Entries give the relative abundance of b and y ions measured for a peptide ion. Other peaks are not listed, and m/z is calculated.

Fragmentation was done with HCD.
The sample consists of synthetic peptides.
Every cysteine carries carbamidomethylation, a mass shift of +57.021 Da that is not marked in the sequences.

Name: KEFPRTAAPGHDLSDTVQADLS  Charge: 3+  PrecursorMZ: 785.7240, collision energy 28
110.071[54] "imm(H)"
219.134[185] "y2+"
405.198[30] "y4+"
405.213[30] "b3+"
451.248[28] "b8++"
533.257[41] "y5+"
596.815[47] "b11++"
654.328[125] "b12++"
710.870[134] "b13++"
754.386[86] "b14++"
811.900[253] "b15++"
862.424[420] "b16++"
901.489[167] "b8+"
911.958[856] "b17++"
975.979[382] "y19++"
975.987[382] "b18++"
1011.506[194] "b19++"
1069.019[999] "b20++"
1307.649[29] "b12+"

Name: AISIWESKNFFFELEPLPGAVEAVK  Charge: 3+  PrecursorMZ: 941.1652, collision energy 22
147.113[22] "y1+"
185.128[15] "b2+"
246.181[8] "y2+"
272.160[24] "b3+"
317.218[9] "y3+"
385.245[31] "b4+"
385.724[55] "y8++"
442.266[4] "y9++"
446.261[15] "y4+"
490.792[233] "y10++"
515.272[3] "b9++"
545.329[8] "y5+"
555.314[38] "y11++"
571.324[28] "b5+"
588.806[16] "b10++"
611.856[10] "y12++"
662.340[62] "b11++"
673.388[10] "y7+"
676.377[7] "y13++"
700.366[31] "b6+"
735.874[86] "b12++"
749.911[14] "y14++"
770.441[257] "y8+"
787.398[22] "b7+"
800.396[410] "b13++"
856.938[157] "b14++"
883.525[23] "y9+"
915.493[10] "b8+"
921.459[172] "b15++"
969.985[11] "b16++"
980.578[999] "y10+"
1018.049[6] "y18++"
1026.527[10] "b17++"
1061.565[5] "y19++"
1109.620[141] "y11+"
1126.086[5] "y20++"
1176.605[43] "b10+"
1188.617[4] "b21++"
1219.126[15] "y21++"
1222.704[41] "y12+"
1319.184[10] "y23++"
1323.673[69] "b11+"
1351.747[15] "y13+"
1470.742[34] "b12+"
1498.815[8] "y14+"
1599.784[34] "b13+"
1712.868[14] "b14+"
1841.911[33] "b15+"

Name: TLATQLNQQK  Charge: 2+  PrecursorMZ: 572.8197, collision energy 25
147.113[60] "y1+"
215.139[735] "b2+"
275.171[59] "y2+"
286.176[234] "b3+"
379.711[39] "y6++"
387.224[71] "b4+"
403.230[53] "y3+"
430.235[75] "y7++"
465.754[188] "y8++"
515.282[44] "b5+"
517.273[244] "y4+"
522.296[41] "y9++"
628.366[43] "b6+"
630.357[275] "y5+"
742.409[21] "b7+"
758.416[223] "y6+"
859.463[475] "y7+"
870.468[19] "b8+"
930.500[999] "y8+"
998.527[17] "b9+"
1043.584[12] "y9+"

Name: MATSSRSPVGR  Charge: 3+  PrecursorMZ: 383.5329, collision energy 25
175.119[15] "y1+"
203.085[73] "b2+"
214.634[2] "y4++"
232.140[6] "y2+"
304.133[8] "b3+"
331.209[3] "y3+"
336.201[3] "y6++"
361.169[1] "b7++"
379.717[27] "y7++"
423.233[120] "y8++"
428.262[14] "y4+"
473.757[883] "y9++"
509.275[999] "y10++"
515.294[15] "y5+"
758.427[1] "y7+"

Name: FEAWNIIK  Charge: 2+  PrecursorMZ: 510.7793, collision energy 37
147.113[467] "y1+"
260.197[527] "y2+"
277.118[999] "b2+"
348.155[137] "b3+"
373.281[287] "y3+"
487.324[464] "y4+"
534.235[20] "b4+"
648.278[38] "b5+"
673.403[353] "y5+"
744.440[833] "y6+"
761.362[19] "b6+"
873.483[321] "y7+"

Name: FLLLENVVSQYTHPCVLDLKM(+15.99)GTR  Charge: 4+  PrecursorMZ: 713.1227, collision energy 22
175.119[8] "y1+"
261.160[662] "b2+"
304.663[6] "y5++"
361.205[171] "y6++"
374.244[353] "b3+"
480.223[13] "y4+"
481.580[16] "y12+++"
487.328[113] "b4+"
515.262[7] "y13+++"
569.617[21] "y14+++"
608.318[9] "y5+"
612.303[25] "y15+++"
616.370[76] "b5+"
641.313[179] "y16+++"
653.336[66] "y11++"
674.336[454] "y17+++"
707.359[146] "y18+++"
721.403[12] "y6+"
721.866[40] "y12++"
730.413[22] "b6+"
745.373[356] "y19+++"
772.390[60] "y13++"
772.909[43] "b13++"
788.388[656] "y20+++"
826.082[718] "y21+++"
829.482[67] "b7+"
836.429[10] "y7+"
853.921[72] "y14++"
858.775[37] "b22+++"
863.777[999] "y22+++"
901.472[42] "y23+++"
917.951[45] "y15++"
928.550[21] "b8+"
961.467[245] "y16++"
1011.001[229] "y17++"
1060.535[40] "y18++"
1065.040[18] "b18++"
1117.556[38] "y19++"
1143.641[8] "b10+"
1182.078[32] "y20++"

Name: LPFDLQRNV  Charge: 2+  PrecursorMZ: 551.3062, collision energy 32
118.086[9] "y1+"
211.144[141] "b2+"
232.129[12] "y2+"
315.190[7] "y5++"
358.213[20] "b3+"
388.230[80] "y3+"
435.745[7] "b7++"
446.238[23] "y7++"
473.239[76] "b4+"
492.767[21] "b8++"
494.764[999] "y8++"
516.289[188] "y4+"
586.324[7] "b5+"
629.373[341] "y5+"
714.382[5] "b6+"
744.400[655] "y6+"
870.483[5] "b7+"
891.468[772] "y7+"
984.526[4] "b8+"
988.521[260] "y8+"

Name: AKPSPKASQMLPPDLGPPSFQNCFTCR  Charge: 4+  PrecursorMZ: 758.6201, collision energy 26
175.119[99] "y1+"
200.139[318] "b2+"
335.150[119] "y2+"
372.152[45] "y5++"
384.224[28] "b4+"
429.173[41] "y6++"
436.197[198] "y3+"
493.203[46] "y7++"
513.774[68] "b10++"
540.292[46] "b16+++"
566.737[73] "y8++"
570.316[280] "b11++"
572.643[59] "b17+++"
583.266[248] "y4+"
618.842[150] "b12++"
658.779[63] "y10++"
707.306[999] "y11++"
724.882[275] "b14++"
735.816[141] "y12++"
781.424[135] "b15++"
809.935[827] "b16++"
857.339[350] "y6+"
898.398[47] "y15++"
946.925[392] "y16++"
950.503[64] "b19++"
985.398[246] "y7+"
1024.038[39] "b20++"
1026.540[54] "b10+"
1132.466[65] "y8+"
1139.624[421] "b11+"
1219.498[64] "y9+"
1316.551[293] "y10+"
1413.604[35] "y11+"

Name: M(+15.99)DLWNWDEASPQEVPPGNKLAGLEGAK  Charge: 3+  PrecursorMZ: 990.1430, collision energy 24
147.113[61] "y1+"
263.070[94] "b2+"
275.171[39] "y3+"
376.154[166] "b3+"
562.233[84] "b4+"
577.830[57] "y12++"
626.356[999] "y13++"
675.891[71] "y14++"
676.276[77] "b5+"
740.412[40] "y15++"
852.968[227] "y17++"
896.484[131] "y18++"
932.002[125] "y19++"
996.523[80] "y20++"
1054.037[241] "y21++"
1147.077[153] "y22++"
1204.098[121] "y23++"
1226.566[61] "b22++"
1251.706[486] "y13+"
1264.494[48] "b10+"
1283.108[76] "b23++"
1297.138[142] "y24++"
1347.629[45] "b24++"

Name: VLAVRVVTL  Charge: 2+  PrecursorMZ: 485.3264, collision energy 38
132.102[93] "y1+"
213.160[207] "b2+"
233.150[134] "y2+"
270.187[11] "b5++"
284.197[41] "b3+"
319.721[5] "b6++"
332.218[3] "y3+"
369.255[1] "b7++"
383.265[7] "b4+"
431.286[2] "y4+"
539.366[119] "b5+"
587.388[64] "y5+"
638.435[109] "b6+"
686.456[142] "y6+"
737.503[56] "b7+"
757.493[999] "y7+"
838.551[15] "b8+"
870.577[219] "y8+"

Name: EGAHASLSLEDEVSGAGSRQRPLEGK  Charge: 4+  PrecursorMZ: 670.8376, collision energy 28
187.071[8] "b2+"
204.134[76] "y2+"
377.180[23] "b8++"
395.167[24] "b4+"
433.722[37] "b9++"
466.204[26] "b5+"
481.267[54] "y14+++"
498.243[73] "b10++"
524.281[33] "y15+++"
553.237[28] "b6+"
555.757[91] "b11++"
562.624[113] "y16+++"
564.318[17] "y10++"
599.836[15] "y11++"
605.638[94] "y17+++"
620.278[124] "b12++"
628.347[193] "y12++"
643.333[62] "y18+++"
666.321[498] "b7+"
669.812[25] "b13++"
671.863[999] "y13++"
713.328[12] "b14++"
713.346[12] "b21+++"
721.397[460] "y14++"
739.049[17] "y21+++"
753.353[216] "b8+"
762.728[43] "y22+++"
783.391[9] "b23+++"
785.918[228] "y15++"
808.414[34] "y23+++"
826.405[99] "b24+++"
843.432[608] "y16++"
845.413[31] "b25+++"
866.437[116] "b9+"
907.953[330] "y17++"
964.495[37] "y18++"
995.479[75] "b10+"
1008.011[28] "y19++"
1110.506[40] "b11+"
1239.549[47] "b12+"

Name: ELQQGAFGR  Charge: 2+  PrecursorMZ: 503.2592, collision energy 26
175.119[31] "y1+"
232.140[271] "y2+"
243.134[96] "b2+"
318.167[34] "y6++"
371.193[79] "b3+"
379.209[389] "y3+"
382.196[177] "y7++"
438.738[52] "y8++"
450.246[144] "y4+"
499.251[26] "b4+"
507.267[999] "y5+"
556.273[14] "b5+"
627.310[15] "b6+"
635.326[839] "y6+"
763.385[457] "y7+"

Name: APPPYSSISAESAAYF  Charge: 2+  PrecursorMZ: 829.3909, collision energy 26
166.086[282] "y1+"
169.097[81] "b2+"
329.150[947] "y2+"
400.187[65] "y3+"
613.298[54] "b6+"
813.414[167] "b8+"
900.446[110] "b9+"
971.483[150] "b10+"
1100.526[167] "b11+"
1187.558[138] "b12+"
1258.595[222] "b13+"
1329.632[999] "b14+"